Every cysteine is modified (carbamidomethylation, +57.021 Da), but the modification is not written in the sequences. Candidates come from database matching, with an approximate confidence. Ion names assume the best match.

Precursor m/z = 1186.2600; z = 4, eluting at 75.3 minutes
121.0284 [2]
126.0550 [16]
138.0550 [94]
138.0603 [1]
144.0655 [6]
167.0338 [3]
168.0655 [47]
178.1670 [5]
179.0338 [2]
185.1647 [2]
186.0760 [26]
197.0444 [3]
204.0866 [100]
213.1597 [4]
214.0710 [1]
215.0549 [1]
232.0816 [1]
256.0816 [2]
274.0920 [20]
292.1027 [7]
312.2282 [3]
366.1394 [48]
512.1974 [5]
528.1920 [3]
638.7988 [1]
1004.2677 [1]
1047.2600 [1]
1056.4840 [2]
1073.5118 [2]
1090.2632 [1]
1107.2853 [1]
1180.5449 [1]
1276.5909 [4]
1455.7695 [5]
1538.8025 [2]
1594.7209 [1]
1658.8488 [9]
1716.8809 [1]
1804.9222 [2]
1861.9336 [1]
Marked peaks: [(1073.51, "y10"), (213.16, "b2"), (312.23, "b3"), (1056.48, "y10-NH3"), (185.16, "a2"), (138.06, "HexNAc fragment"), (144.07, "HexNAc fragment"), (168.07, "HexNAc-2H2O"), (186.08, "HexNAc-H2O"), (204.09, "HexNAc"), (274.09, "NeuAc-H2O"), (292.10, "NeuAc"), (366.14, "HexHexNAc"), (512.20, "HexHexNAcFuc"), (528.19, "Hex2HexNAc"), (1455.77, "Y0"), (1658.85, "Y1"), (1804.92, "Y1+Fuc"), (1861.93, "Y2")]
Call: VLVAPPSEEANTTK carrying about 3285 Da of N-glycan of unsettled composition, taking the precursor as the M+1 isotope peak
Certainty: 90%
Alternative assignments: nothing close
Observed mass: 4741.011 Da

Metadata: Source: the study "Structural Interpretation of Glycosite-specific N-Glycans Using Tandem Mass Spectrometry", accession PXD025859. Recorded for this sample: organism: Mus musculus; material: brain; treatment: untreated; extract: C18 desalting, MAX then HILIC glycopeptide enrichment. Proteolysis: trypsin. Spectra were recorded on Orbitrap Fusion Lumos using HCD fragmentation.